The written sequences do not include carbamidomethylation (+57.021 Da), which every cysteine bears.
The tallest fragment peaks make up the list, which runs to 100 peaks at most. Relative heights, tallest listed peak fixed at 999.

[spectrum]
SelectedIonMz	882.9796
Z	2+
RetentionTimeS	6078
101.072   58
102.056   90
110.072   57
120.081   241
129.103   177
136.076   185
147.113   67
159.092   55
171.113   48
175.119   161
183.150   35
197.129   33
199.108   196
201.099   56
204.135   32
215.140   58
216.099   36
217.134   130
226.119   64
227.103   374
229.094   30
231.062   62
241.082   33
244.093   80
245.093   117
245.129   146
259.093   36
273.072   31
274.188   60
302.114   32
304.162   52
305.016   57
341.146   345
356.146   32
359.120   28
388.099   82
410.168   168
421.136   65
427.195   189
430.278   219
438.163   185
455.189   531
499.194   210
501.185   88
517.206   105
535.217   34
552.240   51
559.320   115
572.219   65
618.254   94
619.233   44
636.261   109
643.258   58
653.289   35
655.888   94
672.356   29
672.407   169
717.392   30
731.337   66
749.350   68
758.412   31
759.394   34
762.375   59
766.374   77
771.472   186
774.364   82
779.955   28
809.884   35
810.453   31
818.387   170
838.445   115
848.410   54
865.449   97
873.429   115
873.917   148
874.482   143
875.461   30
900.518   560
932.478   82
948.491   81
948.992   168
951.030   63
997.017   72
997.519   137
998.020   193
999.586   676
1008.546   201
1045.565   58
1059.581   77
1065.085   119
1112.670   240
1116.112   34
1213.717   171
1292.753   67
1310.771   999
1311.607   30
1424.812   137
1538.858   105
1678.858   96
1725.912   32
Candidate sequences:
1. PENNPTLVEVLEGVVR	almost certain, 99%
Molecular formula: C77H129N21O26; Precursor error: +1.6 ppm; Protein: Transportin-3 (TNPO3, Q9Y5L0); Measured neutral mass: 1763.945 Da; Stretches of unproven order: P1-E2, G13-V14
Marked peaks:
y12 1310.771
y9 999.586
y8 900.518
b4 455.189
b2 227.103
b3 341.146
y10 1112.670
y4 430.278
a2 199.108
a4 427.195
y7 771.472
b4-NH3 438.163
y11 1213.717
y6 672.407
y1 175.119
y13 1424.812
y5 559.320
b6-NH3 636.261
y14 1538.858
b8 865.449
y12^2 655.888
immonium E 102.056
EN internal 244.093
b7 766.374
b7-NH3 749.350
y12-H2O 1292.753
y2 274.188
TL internal 215.140
NN-CO internal 201.099
b8-NH3 848.410
b5 552.240
EN-CO internal 216.099
b6 653.289
b5-NH3 535.217
TL-H2O internal 197.129
NN internal 229.094

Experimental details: Sampled organism(s): Homo sapiens. The sample: material: kidney tissue; method: LC-MS/MS, Q Exactive HF. Precursor fragmentation: HCD.